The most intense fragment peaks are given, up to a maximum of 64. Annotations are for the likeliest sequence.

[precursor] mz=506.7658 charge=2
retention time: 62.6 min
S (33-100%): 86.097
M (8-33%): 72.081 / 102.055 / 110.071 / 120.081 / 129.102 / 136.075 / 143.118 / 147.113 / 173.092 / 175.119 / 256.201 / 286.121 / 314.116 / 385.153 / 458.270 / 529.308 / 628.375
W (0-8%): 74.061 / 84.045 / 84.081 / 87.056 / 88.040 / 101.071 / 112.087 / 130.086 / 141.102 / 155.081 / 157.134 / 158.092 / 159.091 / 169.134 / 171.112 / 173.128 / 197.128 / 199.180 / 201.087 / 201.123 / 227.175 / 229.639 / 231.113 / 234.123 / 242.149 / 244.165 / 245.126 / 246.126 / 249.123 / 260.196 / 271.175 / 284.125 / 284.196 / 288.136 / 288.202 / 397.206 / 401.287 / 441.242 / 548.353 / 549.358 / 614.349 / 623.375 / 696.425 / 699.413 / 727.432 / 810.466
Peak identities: {"175.119": "y(1)", "458.270": "y(4)", "529.308": "y(5)", "628.375": "y(6)", "699.413": "y(7)", "314.116": "b(3)", "385.153": "b(4)", "158.092": "y(1)-NH3", "245.126": "y(2)-NH3", "441.242": "y(4)-NH3", "286.121": "a(3)", "143.118": "GI-CO internal", "169.134": "PV-CO internal", "171.112": "GI internal", "197.128": "PV internal", "242.149": "GIA internal", "284.196": "IAV internal", "72.081": "imm. V", "86.097": "imm. L/I", "112.087": "imm. R-NH3"}
Candidates, best first:
1. C[Pyro-carbamidomethyl]GIAVAPVSR	more likely than not, 70%
Measured neutral mass: 1011.517 Da

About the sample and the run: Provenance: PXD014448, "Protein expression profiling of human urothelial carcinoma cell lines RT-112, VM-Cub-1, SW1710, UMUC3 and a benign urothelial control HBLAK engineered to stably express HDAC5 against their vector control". Sample: Homo sapiens. Experimental condition: strain: SW1710; material: cultured cells; genotype: HDAC5 overexpression (lentiviral); health: urothelial carcinoma; medium: DMEM GlutaMAX with 10% fetal calf serum. The digest was prepared with trypsin. These are HCD spectra acquired on Q Exactive.